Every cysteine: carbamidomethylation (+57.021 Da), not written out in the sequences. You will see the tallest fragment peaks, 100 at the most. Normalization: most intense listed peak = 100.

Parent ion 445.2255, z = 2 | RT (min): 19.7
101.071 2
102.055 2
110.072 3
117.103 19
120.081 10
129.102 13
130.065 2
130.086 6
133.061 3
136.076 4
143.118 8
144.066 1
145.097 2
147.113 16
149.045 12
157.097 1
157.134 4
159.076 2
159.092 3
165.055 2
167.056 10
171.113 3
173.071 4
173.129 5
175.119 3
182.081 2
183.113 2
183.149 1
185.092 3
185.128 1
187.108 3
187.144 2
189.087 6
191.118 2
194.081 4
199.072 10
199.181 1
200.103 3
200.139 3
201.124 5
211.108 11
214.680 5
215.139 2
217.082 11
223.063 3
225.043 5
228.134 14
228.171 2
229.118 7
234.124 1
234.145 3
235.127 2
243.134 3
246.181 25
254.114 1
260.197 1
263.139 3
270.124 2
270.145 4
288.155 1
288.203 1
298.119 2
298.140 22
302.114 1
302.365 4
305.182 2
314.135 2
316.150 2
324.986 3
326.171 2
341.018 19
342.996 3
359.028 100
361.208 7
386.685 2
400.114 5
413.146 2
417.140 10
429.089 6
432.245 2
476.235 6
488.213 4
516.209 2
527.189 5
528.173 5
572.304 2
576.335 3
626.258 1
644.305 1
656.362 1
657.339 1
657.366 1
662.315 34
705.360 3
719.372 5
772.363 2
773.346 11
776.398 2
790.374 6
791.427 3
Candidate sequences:
1) VQWDDVK, 0.99
Chemical formula: C40H60N10O13
Calculated mass: 888.4341 Da
Precursor error: +2.6 ppm
Bonds covered: 6 of 6
Peptide ends: one end was not made by the enzyme
Fragment annotation: 147.113 y1, 246.181 y2, 361.208 y3, 476.235 y4, 662.315 y5, 790.374 y6, 228.134 b2, 129.102 y1-H2O, 130.086 y1-NH3, 228.171 y2-H2O, 644.305 y5-H2O, 772.363 y6-H2O, 773.346 y6-NH3, 386.685 y6-H2O 2+, 211.108 b2-NH3, 626.258 b5-H2O, 200.139 a2, 417.140 internal-WDD, 516.209 internal-WDDV, 101.071 Q immonium, 159.092 W immonium

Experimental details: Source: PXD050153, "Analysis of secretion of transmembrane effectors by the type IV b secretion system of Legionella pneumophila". The origin of the sample is Legionella pneumophila. Proteins were proteolysed with trypsin. Mass spectrometer Q Exactive, fragmentation HCD.